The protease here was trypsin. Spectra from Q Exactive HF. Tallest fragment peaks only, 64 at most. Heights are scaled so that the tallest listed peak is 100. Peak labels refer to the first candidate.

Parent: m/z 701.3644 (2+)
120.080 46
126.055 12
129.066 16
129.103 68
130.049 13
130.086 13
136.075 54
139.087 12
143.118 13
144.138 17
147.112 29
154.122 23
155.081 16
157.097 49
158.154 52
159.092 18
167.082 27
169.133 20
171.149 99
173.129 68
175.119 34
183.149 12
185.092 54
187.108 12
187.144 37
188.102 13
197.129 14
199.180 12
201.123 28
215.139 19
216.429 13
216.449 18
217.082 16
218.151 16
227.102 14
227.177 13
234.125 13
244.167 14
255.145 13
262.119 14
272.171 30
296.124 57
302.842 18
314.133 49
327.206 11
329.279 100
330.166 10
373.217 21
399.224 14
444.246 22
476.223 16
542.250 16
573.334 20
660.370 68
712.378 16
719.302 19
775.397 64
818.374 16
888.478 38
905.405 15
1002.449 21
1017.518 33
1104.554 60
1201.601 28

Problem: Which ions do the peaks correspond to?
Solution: 175.119 (y1); 272.171 (y2); 373.217 (y3); 573.334 (y5); 660.370 (y6); 775.397 (y7); 888.478 (y8); 1017.518 (y9); 1104.554 (y10); 1201.601 (y11); 201.123 (b2); 255.145 (y2-NH3); 173.129 (a2); 296.124 (internal PSE-H2O); 314.133 (internal PSE); 330.166 (internal SEL); 399.224 (internal SITP)

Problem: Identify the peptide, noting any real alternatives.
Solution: SLPSELDSSITPR
Probability: 0.99

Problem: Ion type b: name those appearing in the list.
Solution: b2.

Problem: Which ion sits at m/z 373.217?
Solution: Ion: y3. m/z: 373.217. Corresponds to the last 3 residues (TPR), charge 1+.

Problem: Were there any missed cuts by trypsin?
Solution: Zero missed sites.